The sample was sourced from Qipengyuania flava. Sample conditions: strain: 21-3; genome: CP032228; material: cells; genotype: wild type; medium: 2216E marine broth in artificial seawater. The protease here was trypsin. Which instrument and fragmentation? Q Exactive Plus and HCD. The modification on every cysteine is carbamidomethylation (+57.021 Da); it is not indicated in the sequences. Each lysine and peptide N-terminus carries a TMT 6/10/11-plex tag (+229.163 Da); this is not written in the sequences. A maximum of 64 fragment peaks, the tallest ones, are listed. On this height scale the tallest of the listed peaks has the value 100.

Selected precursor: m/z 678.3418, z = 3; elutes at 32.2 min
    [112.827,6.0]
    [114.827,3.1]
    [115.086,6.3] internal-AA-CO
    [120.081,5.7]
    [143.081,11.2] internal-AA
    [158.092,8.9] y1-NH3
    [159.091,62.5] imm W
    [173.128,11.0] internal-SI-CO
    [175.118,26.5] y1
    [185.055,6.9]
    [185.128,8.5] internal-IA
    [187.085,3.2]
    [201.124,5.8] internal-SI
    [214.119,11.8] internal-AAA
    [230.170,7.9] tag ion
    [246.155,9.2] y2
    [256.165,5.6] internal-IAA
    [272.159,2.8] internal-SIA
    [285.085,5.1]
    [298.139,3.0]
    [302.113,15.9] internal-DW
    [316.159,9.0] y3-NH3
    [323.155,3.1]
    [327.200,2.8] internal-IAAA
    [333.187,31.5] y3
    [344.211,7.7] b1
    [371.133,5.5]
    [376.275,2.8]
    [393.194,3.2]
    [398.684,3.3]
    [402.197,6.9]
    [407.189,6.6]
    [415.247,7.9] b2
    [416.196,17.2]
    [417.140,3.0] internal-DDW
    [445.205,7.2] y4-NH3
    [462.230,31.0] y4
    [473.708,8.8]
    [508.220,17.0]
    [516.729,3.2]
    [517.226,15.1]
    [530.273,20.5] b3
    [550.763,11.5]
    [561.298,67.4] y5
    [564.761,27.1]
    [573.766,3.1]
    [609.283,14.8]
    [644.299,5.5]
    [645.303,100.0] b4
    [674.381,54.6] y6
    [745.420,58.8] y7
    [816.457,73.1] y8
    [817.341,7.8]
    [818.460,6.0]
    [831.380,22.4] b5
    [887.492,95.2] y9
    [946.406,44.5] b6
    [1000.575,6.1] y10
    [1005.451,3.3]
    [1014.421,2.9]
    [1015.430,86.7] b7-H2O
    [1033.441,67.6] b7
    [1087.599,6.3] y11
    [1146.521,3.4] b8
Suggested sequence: NADDWDSIAAALVESAR
Confidence: 99%
Modified residues: only the fixed ones
Molecular formula: C84[13C]4H138N23[15N]O31
Precursor error: -1.4 ppm
Bonds covered: 16 of 16
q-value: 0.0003
From protein: Racemase (D0Y83_07615, A0A222EXA2)
Location: 53-69
Species: Qipengyuania flava
Observed mass: 2032.004 Da